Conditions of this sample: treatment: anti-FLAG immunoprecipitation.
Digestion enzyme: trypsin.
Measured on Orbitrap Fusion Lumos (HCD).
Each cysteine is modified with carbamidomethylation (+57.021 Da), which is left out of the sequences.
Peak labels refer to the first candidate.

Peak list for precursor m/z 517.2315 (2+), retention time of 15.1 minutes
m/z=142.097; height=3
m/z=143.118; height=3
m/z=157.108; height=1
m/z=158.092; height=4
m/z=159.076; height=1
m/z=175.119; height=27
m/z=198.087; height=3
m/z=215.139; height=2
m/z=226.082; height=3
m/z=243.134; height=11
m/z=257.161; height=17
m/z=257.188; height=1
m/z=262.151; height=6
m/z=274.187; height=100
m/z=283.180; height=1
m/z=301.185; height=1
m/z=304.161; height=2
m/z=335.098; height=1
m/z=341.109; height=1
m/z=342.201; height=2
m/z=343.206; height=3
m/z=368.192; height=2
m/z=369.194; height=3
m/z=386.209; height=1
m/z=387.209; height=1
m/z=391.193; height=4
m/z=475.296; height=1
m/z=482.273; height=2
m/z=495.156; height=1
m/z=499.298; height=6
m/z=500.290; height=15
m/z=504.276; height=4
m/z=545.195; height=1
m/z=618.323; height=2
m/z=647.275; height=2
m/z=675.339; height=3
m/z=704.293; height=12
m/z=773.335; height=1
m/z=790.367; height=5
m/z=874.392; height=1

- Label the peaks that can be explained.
  y1 (175.119) | y2 (262.151) | y3 (391.193) | y4 (504.276) | y5 (618.323) | y6 (675.339) | y7 (790.367) | y1-H2O (157.108) | y1-NH3 (158.092) | y7-NH3 (773.335) | b2-H2O (226.082) | b3-H2O (341.109)

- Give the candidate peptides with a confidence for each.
  ENDGNLESR - 0.99

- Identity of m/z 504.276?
  The ion y4 gives the peak at m/z 504.276; it corresponds to the last 4 residues (LESR), charge 1+.

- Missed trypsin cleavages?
  None were missed.

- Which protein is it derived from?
  Glycine-rich RNA-binding protein RZ1B (RZ1B, O22703), residues 5 to 13 (shared; other genes: 1).